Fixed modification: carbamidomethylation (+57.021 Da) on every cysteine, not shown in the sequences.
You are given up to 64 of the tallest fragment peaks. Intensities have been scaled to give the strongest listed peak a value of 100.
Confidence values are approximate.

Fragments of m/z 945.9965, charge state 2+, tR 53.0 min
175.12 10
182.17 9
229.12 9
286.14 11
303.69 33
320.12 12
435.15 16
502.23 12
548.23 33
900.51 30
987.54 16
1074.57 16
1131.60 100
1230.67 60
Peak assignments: y11 1131.60; y12 1230.67; b5 548.23; y8 900.51; y9 987.54; y10 1074.57; DGFD internal 435.15; DGF internal 320.12; b3 286.14; y1 175.12; b2 229.12
Candidate: LDGFDIVGSSPESLVTVR
How sure: high
Modifications: none | Formula: C83H135N21O29 | Calculated monoisotopic mass: 1889.9735 Da | Intensity explained: 85% | Bonds covered: 9 of 17 | Protein match: Anthranilate synthase component 1 (trpE, A0A9R0NUE7) | Residues: 294-311 | Species: Amycolatopsis mediterranei | Observed mass: 1889.978 Da | Residues the ladder does not order: L1-D2, F4-D5, P11-V17

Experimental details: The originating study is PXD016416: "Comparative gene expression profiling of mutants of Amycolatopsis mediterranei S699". Derived from Amycolatopsis mediterranei S699. The sample: material: cells. Proteins were proteolysed with trypsin. The measurements were made on Q Exactive.